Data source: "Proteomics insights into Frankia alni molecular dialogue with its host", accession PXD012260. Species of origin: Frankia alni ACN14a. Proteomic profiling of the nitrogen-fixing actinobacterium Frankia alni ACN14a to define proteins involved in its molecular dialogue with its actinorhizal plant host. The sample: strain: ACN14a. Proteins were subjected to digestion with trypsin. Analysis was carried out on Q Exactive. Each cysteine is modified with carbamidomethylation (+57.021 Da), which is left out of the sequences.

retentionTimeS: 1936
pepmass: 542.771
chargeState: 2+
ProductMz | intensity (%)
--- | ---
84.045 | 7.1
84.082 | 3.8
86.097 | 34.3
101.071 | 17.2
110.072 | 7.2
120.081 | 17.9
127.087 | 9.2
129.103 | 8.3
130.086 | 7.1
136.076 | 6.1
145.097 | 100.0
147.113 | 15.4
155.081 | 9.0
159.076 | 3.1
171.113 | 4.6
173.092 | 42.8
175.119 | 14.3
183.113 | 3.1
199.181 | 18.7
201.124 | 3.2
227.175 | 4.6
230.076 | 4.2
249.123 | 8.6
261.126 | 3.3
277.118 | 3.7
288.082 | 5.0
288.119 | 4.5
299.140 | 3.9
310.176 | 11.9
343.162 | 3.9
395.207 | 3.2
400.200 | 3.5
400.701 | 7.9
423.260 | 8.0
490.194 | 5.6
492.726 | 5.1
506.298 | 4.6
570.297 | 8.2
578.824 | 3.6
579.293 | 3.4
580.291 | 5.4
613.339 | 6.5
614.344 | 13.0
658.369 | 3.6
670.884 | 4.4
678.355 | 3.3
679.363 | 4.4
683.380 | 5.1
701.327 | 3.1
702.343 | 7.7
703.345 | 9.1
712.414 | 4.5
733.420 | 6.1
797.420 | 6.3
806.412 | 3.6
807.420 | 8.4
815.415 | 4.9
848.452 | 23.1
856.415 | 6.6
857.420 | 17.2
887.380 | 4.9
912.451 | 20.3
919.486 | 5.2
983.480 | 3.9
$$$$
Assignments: 84.082 [imm K-17], 86.097 [imm L/I], 129.103 [y1-18], 130.086 [y1-17], 136.076 [imm Y], 145.097 [a2], 147.113 [y1], 155.081 [b2-18], 173.092 [b2], 230.076 [internal-DN], 261.126 [internal-LM[+15.9949]], 288.119 [b3], 310.176 [y2], 343.162 [internal-DNL], 423.260 [y3], 490.194 [internal-DNLM[+15.9949]], 506.298 [y4-64], 570.297 [y4], 683.380 [y5], 733.420 [y6-64], 797.420 [y6], 848.452 [y7-64], 912.451 [y7], 919.486 [y8-64], 983.480 [y8]
Best match: TADNLM[+15.9949]LYK
Posterior probability: 0.99
Also possible: none in contention
Molecular formula: C47H77N11O16S
Backbone bonds with an ion: 8 of 8
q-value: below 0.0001
From protein: Glutamine synthetase (glnA, Q0RFE4)
Position in protein: 234-242
Taxon: Frankia alni
Observed mass: 1083.527 Da
Order not fixed by the main ion series: none